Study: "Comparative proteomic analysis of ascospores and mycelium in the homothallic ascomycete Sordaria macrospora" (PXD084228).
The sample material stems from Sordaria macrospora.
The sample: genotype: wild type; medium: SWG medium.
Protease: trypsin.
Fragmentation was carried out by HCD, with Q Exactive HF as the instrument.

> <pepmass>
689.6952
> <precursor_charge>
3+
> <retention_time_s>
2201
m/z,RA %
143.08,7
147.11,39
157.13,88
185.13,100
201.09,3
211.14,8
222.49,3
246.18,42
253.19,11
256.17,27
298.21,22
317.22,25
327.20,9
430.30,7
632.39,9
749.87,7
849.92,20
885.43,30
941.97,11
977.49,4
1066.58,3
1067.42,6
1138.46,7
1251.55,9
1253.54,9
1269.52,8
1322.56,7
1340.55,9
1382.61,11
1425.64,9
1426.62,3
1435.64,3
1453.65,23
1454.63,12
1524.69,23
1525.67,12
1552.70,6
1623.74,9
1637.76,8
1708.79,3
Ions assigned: {"b2": 185.13, "a2": 157.13, "y2": 246.18, "y1": 147.11, "y16²⁺": 885.43, "int AIA": 256.17, "y3": 317.22, "b3": 298.21, "y15²⁺": 849.92, "y17²⁺": 941.97, "int AIAA": 327.20, "y6": 632.39, "b15": 1637.76, "y4": 430.30, "int AA": 143.08, "y13²⁺": 749.87, "y18²⁺": 977.49, "y9": 1066.58, "int AE": 201.09}
What it could be: {"LAIAAETESDRYDTTLAVK": "high"}
PTMs: none | Calculated mass: 2066.0532 Da | Matched intensity: 71% | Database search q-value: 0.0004 | Taxon: Sordaria macrospora | Precursor neutral mass: 2066.064 Da